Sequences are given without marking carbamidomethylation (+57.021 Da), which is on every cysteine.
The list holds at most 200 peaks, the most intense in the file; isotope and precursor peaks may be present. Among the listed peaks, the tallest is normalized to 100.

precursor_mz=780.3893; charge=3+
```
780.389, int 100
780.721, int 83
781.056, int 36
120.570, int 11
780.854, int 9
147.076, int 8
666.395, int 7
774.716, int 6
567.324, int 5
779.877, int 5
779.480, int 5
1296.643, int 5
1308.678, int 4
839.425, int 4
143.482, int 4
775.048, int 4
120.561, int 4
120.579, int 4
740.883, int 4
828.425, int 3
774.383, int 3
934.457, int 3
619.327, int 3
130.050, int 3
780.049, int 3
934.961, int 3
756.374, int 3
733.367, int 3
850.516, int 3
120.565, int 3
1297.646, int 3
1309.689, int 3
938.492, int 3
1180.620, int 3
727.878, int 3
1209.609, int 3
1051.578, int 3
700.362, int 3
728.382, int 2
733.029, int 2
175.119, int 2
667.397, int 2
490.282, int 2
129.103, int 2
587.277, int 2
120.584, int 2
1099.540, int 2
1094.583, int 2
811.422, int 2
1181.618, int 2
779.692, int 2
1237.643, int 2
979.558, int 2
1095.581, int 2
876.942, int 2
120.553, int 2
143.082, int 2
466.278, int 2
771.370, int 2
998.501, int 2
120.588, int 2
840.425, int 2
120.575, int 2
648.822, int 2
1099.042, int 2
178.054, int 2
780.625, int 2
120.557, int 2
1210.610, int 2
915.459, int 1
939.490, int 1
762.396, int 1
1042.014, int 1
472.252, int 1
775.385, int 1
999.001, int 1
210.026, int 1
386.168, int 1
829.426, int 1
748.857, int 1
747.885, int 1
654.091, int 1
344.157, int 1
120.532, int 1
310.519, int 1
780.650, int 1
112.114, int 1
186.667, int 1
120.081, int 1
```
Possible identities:
* AANSKDIQSQSDDEALVTKYR	very high
Formula: C97H159N29O38
Monoisotopic mass: 2338.1401 Da
Precursor mass error: +2.6 ppm
Share of listed intensity explained: 71%
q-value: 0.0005
Protein: Mitotic chromosome and X-chromosome-associated protein mix-1 (mix-1, Q09591)
Protein positions: 356-376
Order taken from the database: A15-L16, K19-Y20
Ions assigned:
mz,ion
175.119,y1 +R
466.278,y3 +KY
567.324,y4 +T
666.395,y5 +V
850.516,y7 +AL
979.558,y8 +E
490.282,y8²⁺
1094.583,y9 +D
1209.609,y10 +D
1296.643,y11 +S
648.822,y11²⁺
756.374,y13²⁺ +SQ
876.942,y15²⁺ +IQ
934.457,y16²⁺ +D
998.501,y17²⁺ +K
1042.014,y18²⁺ +S
1099.042,y19²⁺ +N
733.029,y19³⁺
143.082,b2 +AA
344.157,b4 +NS
472.252,b5 +K
587.277,b6 +D
700.362,b7 +I
828.425,b8 +Q
915.459,b9 +S
774.383,precursor-H2O³⁺
774.716,precursor-NH3³⁺
780.389,precursor³⁺
667.397,y5 iso1
733.367,y19³⁺ iso1
775.048,precursor-NH3³⁺ iso1
775.385,precursor-NH3³⁺ iso2
780.721,precursor³⁺ iso1
781.056,precursor³⁺ iso2
829.426,b8 iso1
934.961,y16²⁺ iso1
999.001,y17²⁺ iso1
1095.581,y9 iso1
1099.540,y19²⁺ iso1
1210.610,y10 iso1
1297.646,y11 iso1

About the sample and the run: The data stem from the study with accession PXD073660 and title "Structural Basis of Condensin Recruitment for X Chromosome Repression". The origin of the sample is Caenorhabditis elegans. The sample: treatment: BS3 cross-linking; dose: 0.5 mM BS3; extract: in-gel trypsin digest of cross-linked bands. Proteolytic enzyme: trypsin. The measurements were made on Orbitrap Ascend.